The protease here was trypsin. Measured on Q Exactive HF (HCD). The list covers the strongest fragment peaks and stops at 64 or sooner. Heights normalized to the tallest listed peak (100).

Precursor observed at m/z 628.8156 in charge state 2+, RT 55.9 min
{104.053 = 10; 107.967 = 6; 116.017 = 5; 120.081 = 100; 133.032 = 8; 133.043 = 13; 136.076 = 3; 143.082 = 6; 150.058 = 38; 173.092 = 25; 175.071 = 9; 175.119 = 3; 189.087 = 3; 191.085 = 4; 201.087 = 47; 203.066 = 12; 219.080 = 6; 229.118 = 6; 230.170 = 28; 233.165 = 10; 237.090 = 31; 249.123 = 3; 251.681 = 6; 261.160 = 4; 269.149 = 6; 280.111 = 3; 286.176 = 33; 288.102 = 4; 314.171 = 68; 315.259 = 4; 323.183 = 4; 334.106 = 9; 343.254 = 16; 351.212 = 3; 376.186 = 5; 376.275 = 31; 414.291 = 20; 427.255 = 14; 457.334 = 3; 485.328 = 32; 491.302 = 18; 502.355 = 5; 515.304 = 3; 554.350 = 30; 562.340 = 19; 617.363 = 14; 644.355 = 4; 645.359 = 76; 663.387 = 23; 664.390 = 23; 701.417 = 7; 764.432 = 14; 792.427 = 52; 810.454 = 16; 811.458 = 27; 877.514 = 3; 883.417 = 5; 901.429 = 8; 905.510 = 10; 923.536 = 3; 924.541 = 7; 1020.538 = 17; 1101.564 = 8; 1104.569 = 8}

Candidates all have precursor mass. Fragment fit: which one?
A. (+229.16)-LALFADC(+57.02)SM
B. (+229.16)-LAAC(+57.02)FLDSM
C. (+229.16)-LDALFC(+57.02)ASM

The answer is B. Number of matched b and y ions: 5 for A, 9 for B and 4 for C.

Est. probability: 99%
Marked peaks: 104.053 is imm(M); 120.081 is imm(F); 133.043 is imm(C(cam)); 143.082 is internal AA; 150.058 is y1; 175.071 is internal DS-CO; 203.066 is internal DS; 219.080 is y2-H2O; 229.118 is internal LD; 230.170 is cleaved tag; 233.165 is internal FL-CO; 237.090 is y2; 261.160 is internal FL; 315.259 is a1; 334.106 is y3-H2O; 343.254 is b1; 376.186 is internal FLD; 414.291 is b2; 457.334 is a3; 485.328 is b3; 617.363 is a4; 645.359 is b4; 764.432 is a5; 792.427 is b5; 877.514 is a6; 905.510 is b6; 1020.538 is b7